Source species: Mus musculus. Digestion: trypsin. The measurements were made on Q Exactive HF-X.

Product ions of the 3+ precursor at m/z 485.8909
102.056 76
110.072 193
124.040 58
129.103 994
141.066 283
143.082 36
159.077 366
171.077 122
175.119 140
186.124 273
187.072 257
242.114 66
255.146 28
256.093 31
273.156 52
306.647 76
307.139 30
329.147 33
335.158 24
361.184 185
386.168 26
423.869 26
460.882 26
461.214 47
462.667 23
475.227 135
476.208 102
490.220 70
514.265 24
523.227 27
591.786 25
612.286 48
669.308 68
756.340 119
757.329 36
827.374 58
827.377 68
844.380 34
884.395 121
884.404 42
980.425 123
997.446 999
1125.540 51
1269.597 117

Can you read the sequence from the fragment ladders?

Given a precursor m/z of 485.8909 and a charge of 3+, the neutral mass equals 1454.651 Da.

From a start of water plus a proton (19.018), the y ions read from the C-terminal end:
y1 175.119: +156.101 = R
y 361.184: +186.065 = a gap that may be W, or A + D, or E + G (this step gives no order)
y 475.227: +114.043 = N
y 612.286: +137.059 = H
y 669.308: +57.022 = G
y 756.340: +87.032 = S
y 827.377: +71.037 = A
y 884.395: +57.018 = G
y 997.446: +113.051 = P(+15.99)
y 1125.540: +128.094 = K
y 1269.597: +144.057 = a gap that may be G + S (this step gives no order)
From: last y ion; to: whole peptide (MH+); difference: 186.06 = a gap that may be W, or A + D, or E + G (this step gives no order)

b ions: N-terminus first, starting mass one proton (1.007):
b 187.072: +186.065 = a gap that may be W, or A + D, or E + G (this step gives no order)
b 844.380: +657.308 = a gap of unknown composition

Reading, N- to C-terminus: <gap 186.065><gap 144.057>KP(+15.99)GASGHN<gap 186.065>R (unresolved stretches are given as masses).

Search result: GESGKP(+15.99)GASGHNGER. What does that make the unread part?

186.065 Da is GE, whose residues add up to 186.064.
144.057 Da is SG, whose residues add up to 144.053.
186.065 Da is GE, whose residues add up to 186.064.
Its calculated mass is 1454.650 Da, and the precursor gives 1454.651.

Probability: 90%
Annotated peaks: 175.119 y1; 361.184 y3; 475.227 y4; 612.286 y5; 306.647 y5++; 669.308 y6; 335.158 y6++; 756.340 y7; 827.377 y8; 884.395 y9; 997.446 y10; 1125.540 y11; 591.786 y12++; 1269.597 y13; 423.869 y13+++; 187.072 b2; 844.380 b10; 980.425 y10-NH3; 490.220 y10-H2O++; 256.093 b3-H2O; 159.077 a2; 143.082 internal P(+15.99)G-CO; 171.077 internal P(+15.99)G; 186.124 internal GK; 242.114 internal P(+15.99)GA; 255.146 internal SGK-H2O; 273.156 internal SGK; 329.147 internal P(+15.99)GAS; 386.168 internal P(+15.99)GASG; 523.227 internal P(+15.99)GASGH; 102.056 immonium E; 110.072 immonium H